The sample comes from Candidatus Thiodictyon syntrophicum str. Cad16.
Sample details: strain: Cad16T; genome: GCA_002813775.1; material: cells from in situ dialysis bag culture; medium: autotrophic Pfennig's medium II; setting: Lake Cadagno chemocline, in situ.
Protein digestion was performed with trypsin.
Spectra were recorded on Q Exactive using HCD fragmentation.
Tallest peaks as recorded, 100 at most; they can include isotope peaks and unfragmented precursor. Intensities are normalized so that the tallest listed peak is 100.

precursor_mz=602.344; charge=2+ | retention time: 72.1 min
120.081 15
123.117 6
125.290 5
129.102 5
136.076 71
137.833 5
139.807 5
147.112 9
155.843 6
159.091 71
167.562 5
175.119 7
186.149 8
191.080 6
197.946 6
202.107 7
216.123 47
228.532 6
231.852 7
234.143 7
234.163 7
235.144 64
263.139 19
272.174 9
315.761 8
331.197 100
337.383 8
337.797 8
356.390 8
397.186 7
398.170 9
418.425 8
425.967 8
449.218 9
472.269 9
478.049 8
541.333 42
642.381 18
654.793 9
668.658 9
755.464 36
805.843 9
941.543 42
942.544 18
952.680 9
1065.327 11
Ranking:
#1 VYWLTPIPSK | 99%
Matched intensity: 64% | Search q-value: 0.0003 | Protein's organism: Candidatus Thiodictyon
Fragment assignments:
147.112  y1
234.143  y2
331.197  y3
541.333  y5
642.381  y6
755.464  y7
941.543  y8
263.139  b2
449.218  b3
129.102  y1-H2O
235.144  a2
136.076  immonium Y
159.091  immonium W
942.544  y8 M+1